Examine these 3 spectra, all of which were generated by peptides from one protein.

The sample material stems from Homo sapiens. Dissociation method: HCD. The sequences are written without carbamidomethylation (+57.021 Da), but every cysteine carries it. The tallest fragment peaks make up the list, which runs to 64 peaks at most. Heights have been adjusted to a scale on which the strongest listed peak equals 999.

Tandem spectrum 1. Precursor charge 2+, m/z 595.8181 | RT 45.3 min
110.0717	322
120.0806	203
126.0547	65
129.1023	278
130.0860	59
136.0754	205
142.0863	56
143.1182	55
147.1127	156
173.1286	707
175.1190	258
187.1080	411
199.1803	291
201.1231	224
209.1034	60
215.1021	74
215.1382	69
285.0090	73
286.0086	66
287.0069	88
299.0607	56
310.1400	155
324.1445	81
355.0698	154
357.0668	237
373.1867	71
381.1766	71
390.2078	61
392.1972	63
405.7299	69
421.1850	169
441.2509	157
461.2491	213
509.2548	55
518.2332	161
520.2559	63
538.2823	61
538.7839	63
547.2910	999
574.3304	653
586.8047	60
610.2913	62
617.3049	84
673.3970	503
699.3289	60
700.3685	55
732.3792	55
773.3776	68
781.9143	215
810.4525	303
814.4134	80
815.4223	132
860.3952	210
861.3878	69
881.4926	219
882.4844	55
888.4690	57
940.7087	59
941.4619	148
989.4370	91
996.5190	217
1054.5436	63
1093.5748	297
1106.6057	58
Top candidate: PPDAHVLASQR
Probability: 0.99
Peak identities: 175.12 y1 | 390.21 y3 | 461.25 y4 | 574.33 y5 | 673.40 y6 | 810.45 y7 | 405.73 y7 2+ | 881.49 y8 | 441.25 y8 2+ | 996.52 y9 | 1093.57 y10 | 547.29 y10 2+ | 310.14 b3 | 381.18 b4 | 518.23 b5 | 617.30 b6 | 888.47 b9 | 373.19 y3-NH3 | 538.28 y10-H2O 2+ | 538.78 y10-NH3 2+ | 586.80 parent-H2O 2+ | 209.10 int. AH | 421.19 int. PDAH | 110.07 imm H

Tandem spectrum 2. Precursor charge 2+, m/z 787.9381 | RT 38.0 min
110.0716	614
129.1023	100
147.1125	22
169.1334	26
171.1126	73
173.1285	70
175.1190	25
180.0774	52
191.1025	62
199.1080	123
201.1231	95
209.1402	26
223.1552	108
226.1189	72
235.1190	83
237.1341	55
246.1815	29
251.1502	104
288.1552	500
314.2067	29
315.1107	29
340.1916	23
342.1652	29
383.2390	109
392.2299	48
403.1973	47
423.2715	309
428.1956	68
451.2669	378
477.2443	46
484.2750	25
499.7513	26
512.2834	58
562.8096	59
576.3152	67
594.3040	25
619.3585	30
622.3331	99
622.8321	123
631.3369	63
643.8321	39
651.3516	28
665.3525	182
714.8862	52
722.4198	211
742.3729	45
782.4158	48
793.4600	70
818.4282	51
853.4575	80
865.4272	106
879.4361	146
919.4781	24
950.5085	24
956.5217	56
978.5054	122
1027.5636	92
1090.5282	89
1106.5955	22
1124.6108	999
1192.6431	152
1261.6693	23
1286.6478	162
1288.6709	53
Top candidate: SILHPAYAPIEHVK
Probability: 0.99
Peak identities: 147.11 y1 | 246.18 y2 | 383.24 y3 | 512.28 y4 | 722.42 y6 | 793.46 y7 | 956.52 y8 | 1027.56 y9 | 1124.61 y10 | 562.81 y10 2+ | 1261.67 y11 | 631.34 y11 2+ | 201.12 b2 | 314.21 b3 | 451.27 b4 | 619.36 b6 | 782.42 b7 | 853.46 b8 | 950.51 b9 | 1192.64 b11 | 665.35 b12 2+ | 714.89 b13 2+ | 129.10 y1-H2O | 1106.60 y10-H2O | 622.33 y11-H2O 2+ | 622.83 y11-NH3 2+ | 173.13 a2 | 423.27 a4 | 209.14 int. HV-CO | 223.16 int. LH-CO | 235.12 int. HP | 237.13 int. HV | 251.15 int. LH | 403.20 int. PAYA | 477.24 int. PIEH | 576.32 int. PIEHV | 110.07 imm H

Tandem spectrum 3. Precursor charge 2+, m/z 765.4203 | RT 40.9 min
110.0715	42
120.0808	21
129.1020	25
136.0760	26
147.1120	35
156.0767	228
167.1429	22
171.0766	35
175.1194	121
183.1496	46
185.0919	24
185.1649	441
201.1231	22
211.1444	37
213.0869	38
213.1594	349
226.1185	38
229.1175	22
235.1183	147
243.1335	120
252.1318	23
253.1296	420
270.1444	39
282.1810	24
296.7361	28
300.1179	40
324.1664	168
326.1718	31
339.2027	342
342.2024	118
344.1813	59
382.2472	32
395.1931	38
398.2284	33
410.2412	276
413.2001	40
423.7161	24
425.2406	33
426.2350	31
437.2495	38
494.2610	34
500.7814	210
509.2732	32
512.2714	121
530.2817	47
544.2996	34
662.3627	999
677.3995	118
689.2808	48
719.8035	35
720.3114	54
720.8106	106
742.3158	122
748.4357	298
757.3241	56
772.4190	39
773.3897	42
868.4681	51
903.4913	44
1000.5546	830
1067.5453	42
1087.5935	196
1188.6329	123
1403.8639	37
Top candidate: VLETSPLQPQIAPH
Probability: 0.99
Peak identities: 156.08 y1 | 253.13 y2 | 324.17 y3 | 437.25 y4 | 662.36 y6 | 1000.55 y9 | 500.78 y9 2+ | 1087.59 y10 | 544.30 y10 2+ | 1188.63 y11 | 213.16 b2 | 342.20 b3 | 530.28 b5 | 868.47 b8 | 235.12 y2-H2O | 773.39 y7-NH3 | 425.24 b4-H2O | 512.27 b5-H2O | 185.16 a2 | 183.15 int. PL-CO | 185.09 int. SP | 211.14 int. PL | 226.12 int. QP | 243.13 int. LE | 282.18 int. IAP | 326.17 int. LET-H2O | 339.20 int. PLQ | 344.18 int. LET | 410.24 int. PQIA | 426.24 int. SPLQ | 677.40 int. PLQPQI | 110.07 imm H

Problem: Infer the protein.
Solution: Patatin-like phospholipase domain-containing protein 5 (PNPLA5, Q7Z6Z6).

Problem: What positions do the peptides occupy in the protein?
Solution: SILHPAYAPIEHVK (84-97), PPDAHVLASQR (105-115), VLETSPLQPQIAPH (406-419).

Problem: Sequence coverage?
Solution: Sequence coverage is 9% (39 of 429 residues).